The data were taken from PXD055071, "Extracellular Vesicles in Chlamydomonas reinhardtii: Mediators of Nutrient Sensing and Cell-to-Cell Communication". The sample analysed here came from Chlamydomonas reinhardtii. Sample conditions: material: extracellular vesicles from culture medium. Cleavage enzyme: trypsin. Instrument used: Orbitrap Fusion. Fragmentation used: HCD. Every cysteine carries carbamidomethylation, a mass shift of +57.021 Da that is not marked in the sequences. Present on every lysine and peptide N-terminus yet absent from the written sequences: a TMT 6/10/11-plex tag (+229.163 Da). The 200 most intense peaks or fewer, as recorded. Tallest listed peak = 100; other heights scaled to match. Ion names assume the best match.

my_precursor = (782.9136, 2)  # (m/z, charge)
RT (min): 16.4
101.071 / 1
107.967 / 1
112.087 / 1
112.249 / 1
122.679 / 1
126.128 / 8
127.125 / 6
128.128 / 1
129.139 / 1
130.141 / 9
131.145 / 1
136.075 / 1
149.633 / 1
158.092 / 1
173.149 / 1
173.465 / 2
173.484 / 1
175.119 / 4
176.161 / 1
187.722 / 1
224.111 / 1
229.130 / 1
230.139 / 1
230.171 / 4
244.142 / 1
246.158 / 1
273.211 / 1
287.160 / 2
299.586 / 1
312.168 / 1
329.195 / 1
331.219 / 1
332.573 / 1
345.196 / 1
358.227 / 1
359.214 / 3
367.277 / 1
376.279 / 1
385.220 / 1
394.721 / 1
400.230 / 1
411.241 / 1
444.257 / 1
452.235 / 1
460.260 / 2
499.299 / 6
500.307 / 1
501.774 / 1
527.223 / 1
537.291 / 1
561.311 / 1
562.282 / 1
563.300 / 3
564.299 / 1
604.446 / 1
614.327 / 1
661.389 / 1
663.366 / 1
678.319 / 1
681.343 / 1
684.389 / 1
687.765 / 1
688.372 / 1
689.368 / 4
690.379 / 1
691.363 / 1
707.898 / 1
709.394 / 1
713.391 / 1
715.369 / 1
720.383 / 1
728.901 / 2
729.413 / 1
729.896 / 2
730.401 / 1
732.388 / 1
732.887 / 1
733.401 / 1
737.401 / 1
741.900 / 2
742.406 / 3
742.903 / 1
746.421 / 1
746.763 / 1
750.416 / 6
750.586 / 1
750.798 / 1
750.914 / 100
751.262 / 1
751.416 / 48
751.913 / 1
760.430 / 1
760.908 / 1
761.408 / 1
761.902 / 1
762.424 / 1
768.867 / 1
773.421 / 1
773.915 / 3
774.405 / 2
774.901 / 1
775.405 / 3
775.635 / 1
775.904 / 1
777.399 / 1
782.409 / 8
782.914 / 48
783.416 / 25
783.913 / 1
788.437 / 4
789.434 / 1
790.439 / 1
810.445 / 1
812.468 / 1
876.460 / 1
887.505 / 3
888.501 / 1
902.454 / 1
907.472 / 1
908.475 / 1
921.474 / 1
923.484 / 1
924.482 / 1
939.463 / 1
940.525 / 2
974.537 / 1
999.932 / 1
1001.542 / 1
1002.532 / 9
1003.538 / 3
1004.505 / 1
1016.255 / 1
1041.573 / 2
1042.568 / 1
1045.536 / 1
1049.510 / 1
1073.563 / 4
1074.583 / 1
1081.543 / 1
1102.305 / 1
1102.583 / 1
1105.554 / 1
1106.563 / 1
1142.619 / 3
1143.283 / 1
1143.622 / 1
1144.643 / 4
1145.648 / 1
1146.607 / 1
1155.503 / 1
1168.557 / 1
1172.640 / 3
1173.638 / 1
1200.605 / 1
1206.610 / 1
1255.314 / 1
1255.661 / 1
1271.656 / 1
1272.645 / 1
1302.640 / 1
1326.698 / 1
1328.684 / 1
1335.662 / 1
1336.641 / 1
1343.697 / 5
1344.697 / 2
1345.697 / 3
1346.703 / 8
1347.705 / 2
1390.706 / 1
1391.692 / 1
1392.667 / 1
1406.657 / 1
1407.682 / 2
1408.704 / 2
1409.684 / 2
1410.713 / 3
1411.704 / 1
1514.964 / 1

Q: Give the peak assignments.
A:
101.071,imm Q
112.087,imm R-17
126.128,reporter
127.125,reporter
128.128,reporter
129.139,reporter
130.141,reporter
131.145,reporter
158.092,y1-17
175.119,y1
229.130,y2-17
230.171,cleaved tag
246.158,y2
329.195,y3-64
331.219,a1
359.214,b1
460.260,b2
499.299,y5-64
500.307,y5-64 iso1
561.311,b3
563.300,y5
564.299,y5 iso1
614.327,y6-64
678.319,y6
689.368,b4
713.391,y7-64
750.914,parent-64^2
751.416,parent-64^2 iso1
751.913,parent-64^2 iso2
773.915,parent-18^2
774.405,parent-17^2
774.901,parent-17^2 iso1
777.399,y7
782.914,parent^2
783.416,parent^2 iso1
783.913,parent^2 iso2
788.437,b5
789.434,b5 iso1
790.439,b5 iso2
812.468,y8-64
876.460,y8
887.505,b6
888.501,b6 iso1
940.525,y9-64
974.537,a7
1002.532,b7
1003.538,b7 iso1
1041.573,y10-64
1042.568,y10-64 iso1
1073.563,b8
1142.619,y11-64
1143.622,y11-64 iso1
1144.643,a9
1145.648,a9 iso1
1172.640,b9
1173.638,b9 iso1
1206.610,y11
1302.640,b10-17
1390.706,b11

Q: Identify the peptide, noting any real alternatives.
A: ETTQVVDAVM[Oxidation]AR, very strong

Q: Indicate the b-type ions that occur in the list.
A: b1, b2, b3, b4, b5, b6, b7, b8, b9 and b11.